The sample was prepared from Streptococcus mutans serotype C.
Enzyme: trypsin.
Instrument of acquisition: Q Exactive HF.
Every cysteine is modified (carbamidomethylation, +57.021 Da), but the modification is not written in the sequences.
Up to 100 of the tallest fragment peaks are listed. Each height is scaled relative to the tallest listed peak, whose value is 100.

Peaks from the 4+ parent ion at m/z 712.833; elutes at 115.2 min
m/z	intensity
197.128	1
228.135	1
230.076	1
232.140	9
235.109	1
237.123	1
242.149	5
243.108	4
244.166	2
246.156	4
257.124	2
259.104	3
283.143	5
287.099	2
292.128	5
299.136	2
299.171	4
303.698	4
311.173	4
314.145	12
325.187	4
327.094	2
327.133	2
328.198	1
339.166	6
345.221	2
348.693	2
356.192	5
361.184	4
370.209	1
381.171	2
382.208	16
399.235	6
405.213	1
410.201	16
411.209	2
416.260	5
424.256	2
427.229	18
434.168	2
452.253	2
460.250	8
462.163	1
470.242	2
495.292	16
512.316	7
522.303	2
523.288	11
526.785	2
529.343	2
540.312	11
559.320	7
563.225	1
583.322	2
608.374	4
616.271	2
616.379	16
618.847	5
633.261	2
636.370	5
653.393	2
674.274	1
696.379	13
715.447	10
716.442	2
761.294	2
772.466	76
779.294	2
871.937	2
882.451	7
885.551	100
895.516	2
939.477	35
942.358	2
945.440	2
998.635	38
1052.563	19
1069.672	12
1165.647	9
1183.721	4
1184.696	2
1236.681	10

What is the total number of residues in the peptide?
Its length is 25 residues.

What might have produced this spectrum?
TSSGNWYYFGNDGYALIGWHVVEGR - almost certain, 99%

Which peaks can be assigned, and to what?
- y2, 232.140
- int SGN, 259.104
- int GND, 287.099
- int GYA, 292.128
- y6++, 348.693
- y3, 361.184
- int GYAL, 405.213
- int FGND, 434.168
- y4, 460.250
- y8++, 470.242
- y9++, 526.785
- y5, 559.320
- y10++, 583.322
- y11++, 618.847
- b6, 633.261
- y6, 696.379
- b7-NH3, 779.294
- y16++, 871.937
- y7, 882.451
- y8, 939.477
- b8-NH3, 942.358
- y9, 1052.563
- y10, 1165.647
- y11, 1236.681